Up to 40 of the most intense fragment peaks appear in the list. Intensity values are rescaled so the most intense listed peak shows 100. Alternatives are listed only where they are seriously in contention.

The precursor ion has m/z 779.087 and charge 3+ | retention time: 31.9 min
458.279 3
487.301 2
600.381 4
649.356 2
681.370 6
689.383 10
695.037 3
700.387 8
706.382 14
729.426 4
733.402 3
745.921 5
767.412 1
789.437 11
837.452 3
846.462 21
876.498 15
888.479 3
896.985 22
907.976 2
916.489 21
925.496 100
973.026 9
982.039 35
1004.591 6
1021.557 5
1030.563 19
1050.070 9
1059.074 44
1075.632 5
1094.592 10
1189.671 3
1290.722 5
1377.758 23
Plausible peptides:
#1 FAGPLGTNSISTNAKFEIRSPK (prob. 0.99)
Molecular formula: C104H167N29O32
Bonds covered: 18 of 21
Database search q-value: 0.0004
Residues the ladder does not order: R19-K22
Labelled peaks: 487.301 is y4; 600.381 is y5; 689.383 is y12++; 706.382 is y20+++; 729.426 is y6; 745.921 is y13++; 789.437 is y14++; 837.452 is y15-H2O++; 846.462 is y15++; 876.498 is y7; 888.479 is y16-NH3++; 896.985 is y16++; 916.489 is y17-H2O++; 925.496 is y17++; 973.026 is y18-H2O++; 982.039 is y18++; 1004.591 is y8; 1021.557 is y19-H2O++; 1030.563 is y19++; 1050.070 is y20-H2O++; 1059.074 is y20++; 1075.632 is y9; 1094.592 is y21++; 1189.671 is y10; 1290.722 is y11; 1377.758 is y12

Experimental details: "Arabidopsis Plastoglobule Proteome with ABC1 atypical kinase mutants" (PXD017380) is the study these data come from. The origin of the sample is Arabidopsis thaliana. Recorded for this sample: strain: Col-0; time: 2.5 weeks growth; medium: soil, 16 hour photoperiod. The proteins had been digested by trypsin. Instrument | Q Exactive.